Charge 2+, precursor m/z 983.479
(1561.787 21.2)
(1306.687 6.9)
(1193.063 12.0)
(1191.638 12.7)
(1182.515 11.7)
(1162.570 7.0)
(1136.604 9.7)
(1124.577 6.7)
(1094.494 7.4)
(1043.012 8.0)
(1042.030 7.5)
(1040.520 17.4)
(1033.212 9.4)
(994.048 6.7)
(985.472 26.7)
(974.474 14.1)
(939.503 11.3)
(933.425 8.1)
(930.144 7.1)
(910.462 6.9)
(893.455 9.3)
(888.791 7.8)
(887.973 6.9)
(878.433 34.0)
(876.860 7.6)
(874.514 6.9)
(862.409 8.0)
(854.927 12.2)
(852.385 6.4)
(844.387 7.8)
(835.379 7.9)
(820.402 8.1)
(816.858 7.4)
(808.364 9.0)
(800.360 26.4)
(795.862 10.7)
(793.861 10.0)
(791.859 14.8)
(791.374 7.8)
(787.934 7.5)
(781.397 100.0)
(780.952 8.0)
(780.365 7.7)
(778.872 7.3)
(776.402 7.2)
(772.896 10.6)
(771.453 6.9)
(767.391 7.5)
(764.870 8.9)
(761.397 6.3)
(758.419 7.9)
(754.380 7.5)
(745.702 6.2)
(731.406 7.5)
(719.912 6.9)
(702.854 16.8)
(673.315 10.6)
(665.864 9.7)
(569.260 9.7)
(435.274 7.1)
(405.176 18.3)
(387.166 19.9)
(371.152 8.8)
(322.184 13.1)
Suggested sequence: EQFPGTDISLGDAEAIFR
ID confidence: good, 90%
Runners-up: none in contention
Modifications: none | Cleavages seen: 7 of 17
Fragment assignments:
m/z 322.184: y(2)
m/z 435.274: y(3)
m/z 878.433: y(8)
m/z 1191.638: y(11)
m/z 1306.687: y(12)
m/z 1561.787: y(15)
m/z 781.397: y(15) 2+
m/z 854.927: y(16) 2+
m/z 405.176: b(3)
m/z 772.896: y(15)-NH3 2+
m/z 910.462: y(17)-NH3 2+
m/z 387.166: b(3)-H2O
m/z 974.474: precursor-H2O 2+

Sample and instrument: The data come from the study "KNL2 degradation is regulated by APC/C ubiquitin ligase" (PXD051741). The sample material stems from Arabidopsis thaliana. Recorded for this sample: extract: IgG bead affinity purification, in-gel tryptic digest. The protease used was trypsin. These spectra were measured on maXis.